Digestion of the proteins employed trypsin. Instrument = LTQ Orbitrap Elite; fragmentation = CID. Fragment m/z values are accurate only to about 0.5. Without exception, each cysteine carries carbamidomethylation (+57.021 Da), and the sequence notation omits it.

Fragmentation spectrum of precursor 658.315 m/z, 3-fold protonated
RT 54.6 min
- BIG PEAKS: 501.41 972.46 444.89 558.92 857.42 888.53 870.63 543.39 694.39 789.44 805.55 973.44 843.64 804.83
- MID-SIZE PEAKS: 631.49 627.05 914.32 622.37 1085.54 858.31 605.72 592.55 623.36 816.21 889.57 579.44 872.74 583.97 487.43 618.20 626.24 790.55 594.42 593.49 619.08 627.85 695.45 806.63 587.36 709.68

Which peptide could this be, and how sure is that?
YRPVTGDVLDYDDVMSK (confidence 0.99)

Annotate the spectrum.
501.41 b9++
972.46 y8
444.89 b8++
558.92 b10++
857.42 y7
888.53 b8
870.63 b15++
543.39 y9++
694.39 y6
789.44 b7
973.44 y8 isotope
804.83 b14++
631.49 b11-H2O++
914.32 b16++
1085.54 y9
858.31 y7 isotope
889.57 b8 isotope
579.44 y5
583.97 y10-H2O++
790.55 b7 isotope
695.45 y6 isotope

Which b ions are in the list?
b7, b8, b9, b10, b14, b15 and b16.

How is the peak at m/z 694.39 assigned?
Peak m/z 694.39 -> y6: the last 6 residues (DDVMSK), charge 1+.

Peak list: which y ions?
y5, y6, y7, y8 and y9.